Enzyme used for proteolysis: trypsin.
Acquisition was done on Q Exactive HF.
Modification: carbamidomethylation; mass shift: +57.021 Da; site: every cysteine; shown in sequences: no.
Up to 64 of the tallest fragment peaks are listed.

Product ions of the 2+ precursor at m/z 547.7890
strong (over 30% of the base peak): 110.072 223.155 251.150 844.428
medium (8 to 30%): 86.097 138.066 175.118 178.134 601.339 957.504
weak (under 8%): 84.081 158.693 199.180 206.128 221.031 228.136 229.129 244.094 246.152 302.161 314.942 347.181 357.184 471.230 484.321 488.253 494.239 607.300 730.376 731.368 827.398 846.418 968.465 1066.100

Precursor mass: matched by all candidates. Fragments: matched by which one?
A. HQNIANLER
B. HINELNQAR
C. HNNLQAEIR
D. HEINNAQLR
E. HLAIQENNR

B

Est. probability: 0.99
Interpreted peaks: imm(L/I) (86.097), imm(H) (110.072), y1 (175.118), a2 (223.155), y2-NH3 (229.129), int NE (244.094), y2 (246.152), b2 (251.150), b3-H2O (347.181), y3-NH3 (357.184), y4-NH3 (471.230), y4 (488.253), b4 (494.239), y5 (601.339), y6 (730.376), y7-NH3 (827.398), y7 (844.428), y8 (957.504)